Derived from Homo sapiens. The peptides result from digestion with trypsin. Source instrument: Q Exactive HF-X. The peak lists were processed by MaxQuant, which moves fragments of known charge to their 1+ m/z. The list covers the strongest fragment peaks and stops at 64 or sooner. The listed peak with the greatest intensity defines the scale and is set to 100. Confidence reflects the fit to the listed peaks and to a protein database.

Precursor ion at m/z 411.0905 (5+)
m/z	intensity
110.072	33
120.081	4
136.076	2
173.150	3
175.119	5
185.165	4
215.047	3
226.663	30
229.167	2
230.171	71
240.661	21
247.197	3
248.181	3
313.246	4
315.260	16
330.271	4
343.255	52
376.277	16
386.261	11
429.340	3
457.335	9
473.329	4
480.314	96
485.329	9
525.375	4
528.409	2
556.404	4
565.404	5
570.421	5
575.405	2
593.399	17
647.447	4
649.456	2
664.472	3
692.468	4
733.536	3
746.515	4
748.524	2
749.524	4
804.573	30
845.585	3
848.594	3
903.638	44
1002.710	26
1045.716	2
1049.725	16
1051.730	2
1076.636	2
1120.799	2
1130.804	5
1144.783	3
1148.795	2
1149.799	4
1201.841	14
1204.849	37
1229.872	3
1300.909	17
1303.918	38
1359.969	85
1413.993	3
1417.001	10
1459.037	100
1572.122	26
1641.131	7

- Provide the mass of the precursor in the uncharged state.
  In daltons, 2050.416, from (m/z − 1.00728) × 5.

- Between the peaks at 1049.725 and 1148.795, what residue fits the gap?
  The two peaks differ by 99.070; this matches valine (V), residue mass 99.068.

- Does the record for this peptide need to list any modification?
  The answer is yes: a TMT 6/10/11-plex tag on the N-terminus, a TMT 6/10/11-plex tag on K5, a TMT 6/10/11-plex tag on K9 and a TMT 6/10/11-plex tag on K10.

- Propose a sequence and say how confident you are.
  [TMT6plex]-LHIVK[TMT6plex]VVAK[TMT6plex]K[TMT6plex]
ID confidence: 99%
Alternative assignments: n/a

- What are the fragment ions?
    110.072 H immonium
  230.171 intact tag
  240.661 b2++
  315.260 a1
  343.255 b1
  376.277 y1
  429.340 VK[TMT6plex]-CO internal
  457.335 VK[TMT6plex] internal
  480.314 b2
  556.404 VK[TMT6plex]V internal
  565.404 a3
  570.421 IVK[TMT6plex] internal
  593.399 b3
  664.472 a4
  692.468 b4
  733.536 y2
  804.573 y3
  903.638 y4
  1002.710 y5
  1049.725 b5
  1120.799 a6
  1148.795 b6
  1359.969 y6
  1459.037 y7
  1572.122 y8